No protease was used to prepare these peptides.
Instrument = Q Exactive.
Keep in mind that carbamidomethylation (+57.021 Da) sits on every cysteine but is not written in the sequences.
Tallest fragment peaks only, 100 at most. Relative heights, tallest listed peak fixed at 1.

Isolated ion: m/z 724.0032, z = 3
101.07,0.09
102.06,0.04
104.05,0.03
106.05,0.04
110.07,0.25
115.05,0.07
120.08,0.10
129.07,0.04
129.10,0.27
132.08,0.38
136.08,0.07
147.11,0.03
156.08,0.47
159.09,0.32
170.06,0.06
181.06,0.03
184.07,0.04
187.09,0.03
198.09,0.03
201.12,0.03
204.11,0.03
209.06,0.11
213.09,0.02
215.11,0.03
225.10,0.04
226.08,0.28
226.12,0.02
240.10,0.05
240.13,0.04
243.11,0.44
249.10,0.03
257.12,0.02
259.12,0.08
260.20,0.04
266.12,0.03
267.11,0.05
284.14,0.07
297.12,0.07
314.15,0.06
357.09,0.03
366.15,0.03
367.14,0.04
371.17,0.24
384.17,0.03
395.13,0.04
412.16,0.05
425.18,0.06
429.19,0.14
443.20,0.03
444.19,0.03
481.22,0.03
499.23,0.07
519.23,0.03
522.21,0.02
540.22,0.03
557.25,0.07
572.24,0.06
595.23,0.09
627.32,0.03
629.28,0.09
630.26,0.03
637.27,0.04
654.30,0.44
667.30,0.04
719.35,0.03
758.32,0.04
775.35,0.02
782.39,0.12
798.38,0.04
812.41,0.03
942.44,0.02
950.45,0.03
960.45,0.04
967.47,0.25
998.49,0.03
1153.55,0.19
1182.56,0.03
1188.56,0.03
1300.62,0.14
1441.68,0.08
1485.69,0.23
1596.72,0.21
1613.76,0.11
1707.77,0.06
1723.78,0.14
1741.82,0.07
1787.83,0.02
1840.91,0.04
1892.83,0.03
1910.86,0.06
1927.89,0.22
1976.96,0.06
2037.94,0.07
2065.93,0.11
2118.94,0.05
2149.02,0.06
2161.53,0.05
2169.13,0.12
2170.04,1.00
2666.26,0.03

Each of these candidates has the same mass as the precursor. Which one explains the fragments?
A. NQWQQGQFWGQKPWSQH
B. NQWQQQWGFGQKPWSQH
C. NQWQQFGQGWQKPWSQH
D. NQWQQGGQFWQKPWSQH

A, i.e. NQWQQGQFWGQKPWSQH. Matched b and y ions by option: 15 for A, 13 for B, 13 for C and 12 for D.

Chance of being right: 0.99
Annotation:
imm(Q)	101.07
imm(H)	110.07
imm(F)	120.08
y1	156.08
imm(W)	159.09
a2	215.11
b2-18	225.10
b2-17	226.08
b2	243.11
QQ internal	257.12
y2-18	266.12
y2-17	267.11
y2	284.14
QQG internal	314.15
y3	371.17
b3-17	412.16
b3	429.19
QWQ internal	443.20
PWSQ internal	499.23
GQFW internal	519.23
b4-17	540.22
b4	557.25
y5-17	637.27
y5	654.30
y6	782.39
b13-18^2	798.38
y8-17	950.45
y8	967.47
y9	1153.55
y10	1300.62
y12	1485.69
b13-17	1596.72
b13	1613.76
y14	1741.82
y15-17	1910.86
y15	1927.89
y16-18	2037.94